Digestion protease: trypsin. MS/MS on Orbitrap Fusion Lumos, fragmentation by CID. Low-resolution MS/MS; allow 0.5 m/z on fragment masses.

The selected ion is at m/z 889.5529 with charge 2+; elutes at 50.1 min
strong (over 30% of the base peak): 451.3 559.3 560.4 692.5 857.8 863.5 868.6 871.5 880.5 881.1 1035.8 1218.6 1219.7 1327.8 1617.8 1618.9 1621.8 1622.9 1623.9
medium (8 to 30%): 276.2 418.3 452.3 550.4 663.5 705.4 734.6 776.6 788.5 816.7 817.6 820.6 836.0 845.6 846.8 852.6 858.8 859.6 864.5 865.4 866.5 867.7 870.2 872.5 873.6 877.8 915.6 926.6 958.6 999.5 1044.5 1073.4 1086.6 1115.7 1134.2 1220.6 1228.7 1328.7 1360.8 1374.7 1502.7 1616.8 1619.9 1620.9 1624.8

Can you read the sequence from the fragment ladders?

Neutral mass 1777.091 Da (precursor m/z 889.5529, 2+).

y series from the C-terminal end, starting value H2O + H+ (19.018):
y1 451.3: +432.3 = K(+304.21)
y2 550.4: +99.1 = V
y3 663.5: +113.1 = L/I
y4 734.6: +71.1 = A
y5 863.5: +128.9 = E
y? 1218.6: +355.1 = an unresolved gap
y? 1360.8: +142.2 = possibly A + A
Spacing between the final y ion and MH+: 417.3 = L/I with the terminal +304.21

For the b series, read from the N-terminus and start from a proton (1.007):
b1 418.3: +417.3 = L/I with the terminal +304.21
b? 915.6: +497.3 = an unresolved gap
b? 1044.5: +128.9 = E
b? 1115.7: +71.2 = A
b? 1228.7: +113.0 = L/I
b? 1327.8: +99.1 = V
End of the b ladder to MH+ - H2O: 432.3 = K(+304.21)

These steps get as far as [TMTpro]-L[gap 142.2][gap 355.1]EALVK[TMTpro], leaving the gaps open. L stands for leucine or isoleucine, which have the same mass.

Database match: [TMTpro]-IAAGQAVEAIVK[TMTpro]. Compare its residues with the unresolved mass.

142.2 Da is AA, whose residues add up to 142.074.
355.1 Da is GQAV, whose residues add up to 355.186.
Whole peptide: calculated 1777.096 Da, measured 1777.091.

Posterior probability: 0.99
Fragment matches:
mz,ion
418.3,b(1)+
451.3,y(1)+
452.3,y(1)+ isotope
550.4,y(2)+
663.5,y(3)+
734.6,y(4)+
788.5,a(6)+
863.5,y(5)+
864.5,y(5)+ isotope
880.5,parent-H2O++
915.6,b(7)+
1044.5,b(8)+
1115.7,b(9)+
1218.6,y(9)+
1228.7,b(10)+
1327.8,b(11)+
1328.7,b(11)+ isotope
1360.8,y(11)+